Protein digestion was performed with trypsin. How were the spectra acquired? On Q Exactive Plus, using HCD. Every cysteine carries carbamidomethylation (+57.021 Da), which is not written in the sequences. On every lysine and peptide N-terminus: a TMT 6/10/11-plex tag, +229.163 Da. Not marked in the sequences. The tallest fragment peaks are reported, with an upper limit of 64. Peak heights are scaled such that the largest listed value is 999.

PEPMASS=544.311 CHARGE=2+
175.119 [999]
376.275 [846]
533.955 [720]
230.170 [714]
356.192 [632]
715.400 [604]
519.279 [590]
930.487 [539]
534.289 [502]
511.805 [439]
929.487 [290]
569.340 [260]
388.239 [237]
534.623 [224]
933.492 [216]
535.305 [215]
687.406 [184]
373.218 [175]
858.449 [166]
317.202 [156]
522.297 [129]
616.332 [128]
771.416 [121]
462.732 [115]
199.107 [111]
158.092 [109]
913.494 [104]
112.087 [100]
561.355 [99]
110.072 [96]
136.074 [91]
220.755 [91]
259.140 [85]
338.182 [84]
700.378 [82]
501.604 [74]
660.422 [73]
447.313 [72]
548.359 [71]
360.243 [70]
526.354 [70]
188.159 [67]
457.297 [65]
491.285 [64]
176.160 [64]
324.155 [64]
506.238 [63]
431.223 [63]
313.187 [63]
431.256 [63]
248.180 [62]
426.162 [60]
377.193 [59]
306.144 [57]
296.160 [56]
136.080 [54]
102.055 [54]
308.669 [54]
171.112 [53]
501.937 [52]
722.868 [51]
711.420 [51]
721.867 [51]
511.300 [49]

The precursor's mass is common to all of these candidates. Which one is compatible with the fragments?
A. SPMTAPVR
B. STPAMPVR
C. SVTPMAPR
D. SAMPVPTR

Candidate D: SAMPVPTR. Matched b and y ion counts: 4 for A, 4 for B, 4 for C and 11 for D.

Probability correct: 0.99
Identified fragments: 112.09 (immonium R-NH3); 158.09 (y(1)-NH3); 175.12 (y(1)); 230.17 (whole tag); 259.14 (y(2)-NH3); 317.20 (b(1)); 356.19 (y(3)-NH3); 360.24 (a(2)); 373.22 (y(3)); 388.24 (b(2)); 491.29 (a(3)); 519.28 (b(3)); 535.31 (prec-H2O^2); 569.34 (y(5)); 616.33 (b(4)); 687.41 (a(5)); 700.38 (y(6)); 715.40 (b(5)); 771.42 (y(7)); 913.49 (b(7))